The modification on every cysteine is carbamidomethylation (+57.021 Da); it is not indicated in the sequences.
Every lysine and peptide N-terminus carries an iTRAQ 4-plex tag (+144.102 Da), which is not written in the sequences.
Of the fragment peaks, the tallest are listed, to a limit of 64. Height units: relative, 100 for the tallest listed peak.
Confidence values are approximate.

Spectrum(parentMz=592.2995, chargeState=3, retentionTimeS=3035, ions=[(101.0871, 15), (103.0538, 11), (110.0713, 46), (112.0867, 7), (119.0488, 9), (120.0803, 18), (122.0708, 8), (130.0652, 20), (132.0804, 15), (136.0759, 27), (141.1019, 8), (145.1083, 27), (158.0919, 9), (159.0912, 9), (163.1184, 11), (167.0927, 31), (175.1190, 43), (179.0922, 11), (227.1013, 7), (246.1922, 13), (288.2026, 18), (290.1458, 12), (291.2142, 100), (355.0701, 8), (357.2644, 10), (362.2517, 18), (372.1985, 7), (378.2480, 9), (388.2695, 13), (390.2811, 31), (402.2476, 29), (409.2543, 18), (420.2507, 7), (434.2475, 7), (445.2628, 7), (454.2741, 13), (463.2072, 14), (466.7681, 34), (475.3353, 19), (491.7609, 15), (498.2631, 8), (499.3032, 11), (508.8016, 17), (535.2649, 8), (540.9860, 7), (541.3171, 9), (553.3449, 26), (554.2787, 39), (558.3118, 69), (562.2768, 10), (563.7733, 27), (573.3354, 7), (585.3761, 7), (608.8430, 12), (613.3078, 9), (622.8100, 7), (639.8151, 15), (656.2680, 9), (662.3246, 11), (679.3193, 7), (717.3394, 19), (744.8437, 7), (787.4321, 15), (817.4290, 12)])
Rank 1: IVLDSDAAEYGGHQR, 90%
Molecular formula: C73[13C]3H119N22[15N]O26 | Theoretical neutral mass: 1773.8768 Da | Mass error: -0.1 ppm | Bonds covered: 6 of 14 | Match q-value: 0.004 | Species: Homo sapiens | Neutral mass: 1773.877 Da
Marked peaks: 175.1190: y1 +R; 554.2787: y5; 717.3394: y6 +Y; 357.2644: b2 +IV; 585.3761: b4 +LD; 787.4321: b6 +SD; 158.0919: y1-NH3; 110.0713: imm(H); 112.0867: imm(R-NH3); 136.0759: imm(Y); 145.1083: cleaved tag

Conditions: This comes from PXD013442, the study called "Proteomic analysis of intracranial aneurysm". Sample species: Homo sapiens. Sample conditions: material: brain vessel tissue; groups in itraq mix: control and three intracranial aneurysm subgroups (pooled). For digestion, trypsin was used. Instrument and fragmentation method: LTQ Orbitrap, HCD.